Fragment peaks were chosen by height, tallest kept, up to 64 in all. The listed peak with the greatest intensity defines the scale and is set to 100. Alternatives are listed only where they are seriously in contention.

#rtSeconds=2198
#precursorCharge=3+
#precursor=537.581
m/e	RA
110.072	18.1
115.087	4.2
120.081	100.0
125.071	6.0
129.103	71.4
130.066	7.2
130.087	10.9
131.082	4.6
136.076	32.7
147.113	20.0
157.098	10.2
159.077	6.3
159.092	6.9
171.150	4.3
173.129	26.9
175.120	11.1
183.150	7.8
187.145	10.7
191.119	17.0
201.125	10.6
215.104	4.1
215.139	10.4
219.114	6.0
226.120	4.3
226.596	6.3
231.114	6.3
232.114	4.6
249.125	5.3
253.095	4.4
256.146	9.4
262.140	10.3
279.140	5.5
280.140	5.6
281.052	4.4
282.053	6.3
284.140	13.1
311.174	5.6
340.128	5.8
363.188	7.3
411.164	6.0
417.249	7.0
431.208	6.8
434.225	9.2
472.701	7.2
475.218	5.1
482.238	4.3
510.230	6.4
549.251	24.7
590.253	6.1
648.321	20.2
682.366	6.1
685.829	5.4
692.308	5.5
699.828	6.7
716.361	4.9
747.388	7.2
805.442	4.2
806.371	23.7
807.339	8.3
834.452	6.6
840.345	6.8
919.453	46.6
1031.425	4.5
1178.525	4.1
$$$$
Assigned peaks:
110.072,imm(H)
120.081,imm(F)
175.120,y1
191.119,a2
219.114,b2
340.128,int. SHD
472.701,y8^2+
692.308,y6
807.339,y7
1031.425,y9
Candidate sequences:
* FATIFSHDSDSMPR | 0.90
Formula: C70H103N19O23S
Share of listed intensity explained: 24%
Bonds covered: 6 of 13
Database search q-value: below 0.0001
Observed mass: 1609.721 Da

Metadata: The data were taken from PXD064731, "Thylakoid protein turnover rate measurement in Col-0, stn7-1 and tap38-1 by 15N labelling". The sample comes from Arabidopsis thaliana. Sample conditions: strain: Col-0; genotype: wild type; treatment: 15N metabolic labelling. Protein cleavage by trypsin. MS/MS on Orbitrap Exploris 240, fragmentation by HCD.